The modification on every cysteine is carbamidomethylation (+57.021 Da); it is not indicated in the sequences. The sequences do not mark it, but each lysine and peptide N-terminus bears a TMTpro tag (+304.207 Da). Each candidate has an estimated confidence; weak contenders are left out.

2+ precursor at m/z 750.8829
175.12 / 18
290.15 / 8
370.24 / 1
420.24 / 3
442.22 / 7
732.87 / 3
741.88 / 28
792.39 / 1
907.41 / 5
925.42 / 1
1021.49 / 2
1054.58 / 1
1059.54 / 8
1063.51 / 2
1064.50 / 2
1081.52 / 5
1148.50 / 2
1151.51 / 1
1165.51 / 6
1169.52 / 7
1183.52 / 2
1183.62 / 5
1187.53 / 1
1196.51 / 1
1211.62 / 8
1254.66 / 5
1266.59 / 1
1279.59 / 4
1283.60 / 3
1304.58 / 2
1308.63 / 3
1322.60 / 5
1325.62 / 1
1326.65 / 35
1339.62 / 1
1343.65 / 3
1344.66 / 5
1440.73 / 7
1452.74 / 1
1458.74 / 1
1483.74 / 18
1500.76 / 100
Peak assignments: -
Peptide matches: no peptide assigned

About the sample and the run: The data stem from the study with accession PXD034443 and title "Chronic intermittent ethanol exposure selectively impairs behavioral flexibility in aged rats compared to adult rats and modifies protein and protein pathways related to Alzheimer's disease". The specimen is from Rattus norvegicus. Protease for the digest: trypsin. The instrument used was Q Exactive HF.